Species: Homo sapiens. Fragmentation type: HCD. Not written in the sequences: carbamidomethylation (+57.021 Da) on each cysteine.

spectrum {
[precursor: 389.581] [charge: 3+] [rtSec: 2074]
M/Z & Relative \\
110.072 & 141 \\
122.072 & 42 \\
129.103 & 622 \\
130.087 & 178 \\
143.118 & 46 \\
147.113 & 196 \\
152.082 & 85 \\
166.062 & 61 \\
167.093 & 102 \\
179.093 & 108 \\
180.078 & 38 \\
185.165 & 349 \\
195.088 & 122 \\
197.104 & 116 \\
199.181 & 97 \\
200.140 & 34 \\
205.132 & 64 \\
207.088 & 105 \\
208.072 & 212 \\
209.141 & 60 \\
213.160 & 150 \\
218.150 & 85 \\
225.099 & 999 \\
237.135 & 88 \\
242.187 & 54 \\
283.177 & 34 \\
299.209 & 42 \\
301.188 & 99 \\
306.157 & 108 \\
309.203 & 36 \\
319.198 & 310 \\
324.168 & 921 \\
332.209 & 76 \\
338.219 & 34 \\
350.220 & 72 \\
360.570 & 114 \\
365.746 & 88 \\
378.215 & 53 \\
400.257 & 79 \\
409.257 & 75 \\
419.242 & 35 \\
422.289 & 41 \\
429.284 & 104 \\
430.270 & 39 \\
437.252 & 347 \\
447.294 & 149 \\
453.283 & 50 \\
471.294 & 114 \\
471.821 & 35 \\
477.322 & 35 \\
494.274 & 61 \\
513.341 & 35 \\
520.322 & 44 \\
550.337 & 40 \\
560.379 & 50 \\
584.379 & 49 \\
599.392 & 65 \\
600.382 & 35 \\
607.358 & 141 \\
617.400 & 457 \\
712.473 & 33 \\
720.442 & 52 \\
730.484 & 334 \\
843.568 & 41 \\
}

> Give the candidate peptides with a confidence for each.
SHVIIGLKTAK
Certainty: confident

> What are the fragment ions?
{"110.072": "immonium H", "129.103": "y1-H2O", "130.087": "y1-NH3", "147.113": "y1", "185.165": "int. VI-CO", "197.104": "a2", "200.140": "y2-H2O", "207.088": "b2-H2O", "209.141": "int. HV-CO", "213.160": "int. VI", "218.150": "y2", "225.099": "b2", "237.135": "int. HV", "242.187": "int. LK", "299.209": "int. GLK", "301.188": "y3-H2O", "306.157": "b3-H2O", "309.203": "y6^2", "319.198": "y3", "324.168": "b3", "350.220": "int. HVI", "360.570": "y10^3", "365.746": "y7^2", "400.257": "int. GLKT", "409.257": "a4", "419.242": "b4-H2O", "422.289": "y8^2", "429.284": "y4-H2O", "430.270": "y4-NH3", "437.252": "b4", "447.294": "y4", "471.821": "y9^2", "550.337": "b5", "560.379": "y5", "599.392": "y6-H2O", "607.358": "b6", "617.400": "y6", "712.473": "y7-H2O", "720.442": "b7", "730.484": "y7", "843.568": "y8"}